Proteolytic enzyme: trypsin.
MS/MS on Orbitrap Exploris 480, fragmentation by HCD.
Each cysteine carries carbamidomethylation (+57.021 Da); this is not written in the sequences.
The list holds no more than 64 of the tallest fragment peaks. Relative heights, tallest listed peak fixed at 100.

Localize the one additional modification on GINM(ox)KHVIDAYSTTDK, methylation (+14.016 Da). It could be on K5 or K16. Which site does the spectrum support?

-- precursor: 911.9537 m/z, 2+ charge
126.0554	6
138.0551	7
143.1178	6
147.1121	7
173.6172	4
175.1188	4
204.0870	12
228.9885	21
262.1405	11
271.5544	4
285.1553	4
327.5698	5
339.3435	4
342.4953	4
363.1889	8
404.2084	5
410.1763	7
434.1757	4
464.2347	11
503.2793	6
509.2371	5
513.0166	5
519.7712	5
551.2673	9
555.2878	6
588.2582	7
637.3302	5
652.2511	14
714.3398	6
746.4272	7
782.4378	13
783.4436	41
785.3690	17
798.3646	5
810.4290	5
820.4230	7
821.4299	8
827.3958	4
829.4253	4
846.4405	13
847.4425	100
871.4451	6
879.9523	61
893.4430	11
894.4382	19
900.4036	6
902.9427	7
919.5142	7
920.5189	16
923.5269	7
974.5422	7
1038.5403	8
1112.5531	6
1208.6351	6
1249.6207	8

Result: site K5, GINM(ox)K(me)HVIDAYSTTDK. With the modification on K5 there is a fit to y2 at 262.1405, y4 at 464.2347 and y7 at 785.3690; with it on K16 there is not.

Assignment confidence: strong
Labelled peaks:
143.1178 a2
147.1121 y1
262.1405 y2
285.1553 b3
363.1889 y3
464.2347 y4
519.7712 b9++
551.2673 y5
555.2878 b10++
714.3398 y6
746.4272 b7-CH4SO
782.4378 a7
785.3690 y7
810.4290 b7
879.9523 prec-CH4SO++
900.4036 y8
902.9427 prec-H2O++
923.5269 b8
974.5422 b9-CH4SO
1038.5403 b9
1112.5531 y10
1249.6207 y11